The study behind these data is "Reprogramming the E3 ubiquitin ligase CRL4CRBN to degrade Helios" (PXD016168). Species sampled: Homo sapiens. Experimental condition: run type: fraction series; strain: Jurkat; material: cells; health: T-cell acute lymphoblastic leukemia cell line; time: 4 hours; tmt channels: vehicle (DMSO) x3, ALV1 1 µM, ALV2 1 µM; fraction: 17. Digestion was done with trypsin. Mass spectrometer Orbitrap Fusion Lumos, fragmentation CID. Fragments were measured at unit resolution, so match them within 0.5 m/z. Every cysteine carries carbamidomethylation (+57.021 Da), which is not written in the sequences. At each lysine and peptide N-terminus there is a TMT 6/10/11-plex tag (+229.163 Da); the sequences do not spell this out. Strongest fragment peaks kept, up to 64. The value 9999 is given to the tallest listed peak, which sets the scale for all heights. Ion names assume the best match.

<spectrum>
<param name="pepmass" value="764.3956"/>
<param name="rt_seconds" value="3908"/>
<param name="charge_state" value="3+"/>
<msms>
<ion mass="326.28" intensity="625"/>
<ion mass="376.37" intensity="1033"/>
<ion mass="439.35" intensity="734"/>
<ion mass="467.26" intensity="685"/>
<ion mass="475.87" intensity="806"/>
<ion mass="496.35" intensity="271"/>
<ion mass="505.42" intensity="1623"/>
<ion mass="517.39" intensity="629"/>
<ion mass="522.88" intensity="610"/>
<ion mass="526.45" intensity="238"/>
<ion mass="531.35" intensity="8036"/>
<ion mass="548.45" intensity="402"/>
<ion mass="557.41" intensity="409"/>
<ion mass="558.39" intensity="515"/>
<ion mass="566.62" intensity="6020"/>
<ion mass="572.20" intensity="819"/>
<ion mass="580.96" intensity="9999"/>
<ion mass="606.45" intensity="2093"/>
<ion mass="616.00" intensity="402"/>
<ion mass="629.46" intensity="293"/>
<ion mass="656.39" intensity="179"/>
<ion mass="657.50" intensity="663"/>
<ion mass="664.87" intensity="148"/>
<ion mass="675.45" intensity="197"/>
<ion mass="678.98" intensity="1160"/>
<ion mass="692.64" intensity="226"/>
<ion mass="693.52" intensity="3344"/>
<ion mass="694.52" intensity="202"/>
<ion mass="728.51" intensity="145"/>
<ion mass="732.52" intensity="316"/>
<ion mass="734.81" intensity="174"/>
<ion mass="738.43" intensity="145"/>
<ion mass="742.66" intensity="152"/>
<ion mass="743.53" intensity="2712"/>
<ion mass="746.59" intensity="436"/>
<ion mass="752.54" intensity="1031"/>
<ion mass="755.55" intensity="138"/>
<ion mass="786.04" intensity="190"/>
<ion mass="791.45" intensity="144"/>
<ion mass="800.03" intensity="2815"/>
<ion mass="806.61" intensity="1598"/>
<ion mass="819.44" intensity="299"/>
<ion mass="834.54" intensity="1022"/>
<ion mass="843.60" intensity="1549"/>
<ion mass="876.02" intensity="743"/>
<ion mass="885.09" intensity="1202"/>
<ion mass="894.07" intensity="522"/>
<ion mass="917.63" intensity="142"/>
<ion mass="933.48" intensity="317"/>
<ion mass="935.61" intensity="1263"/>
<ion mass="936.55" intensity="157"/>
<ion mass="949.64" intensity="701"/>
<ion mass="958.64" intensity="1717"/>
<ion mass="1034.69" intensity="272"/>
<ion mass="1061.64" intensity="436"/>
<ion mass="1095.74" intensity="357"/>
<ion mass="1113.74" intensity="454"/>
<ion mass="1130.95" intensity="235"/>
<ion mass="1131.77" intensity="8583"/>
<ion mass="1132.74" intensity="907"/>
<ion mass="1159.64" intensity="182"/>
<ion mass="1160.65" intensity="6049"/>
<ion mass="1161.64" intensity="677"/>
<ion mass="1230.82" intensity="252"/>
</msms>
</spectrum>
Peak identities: 376.37 = y1, 505.42 = y2, 606.45 = y3, 693.52 = y4, 806.61 = y5, 935.61 = y6, 1034.69 = y7, 1131.77 = y8, 566.62 = y8++, 1230.82 = y9, 616.00 = y9++, 496.35 = b2, 656.39 = b3, 819.44 = b4, 933.48 = b5, 467.26 = b5++, 1061.64 = b6, 531.35 = b6++, 1160.65 = b7, 580.96 = b7++, 629.46 = b8++, 678.98 = b9++, 743.53 = b10++, 800.03 = b11++, 843.60 = b12++, 894.07 = b13++, 958.64 = b14++, 1113.74 = y8-H2O, 557.41 = y8-H2O++, 834.54 = b12-H2O++, 885.09 = b13-H2O++, 949.64 = b14-H2O++, 572.20 = b7-H2O++ or b7-NH3++, 694.52 = y4 M+1, 936.55 = y6 M+1, 1132.74 = y8 M+1, 1161.64 = b7 M+1
Best hit: EHCYNQVPVELSTEK, 99%
PTMs: only the fixed ones | Chemical formula: C94[13C]8H161N23[15N]2O32S | Precursor mass error: -0.9 ppm | Backbone bonds with an ion: 13 of 14 | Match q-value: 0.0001 | Taxon: Homo sapiens | Measured neutral mass: 2290.165 Da | Residues whose order the peaks leave open: E1-H2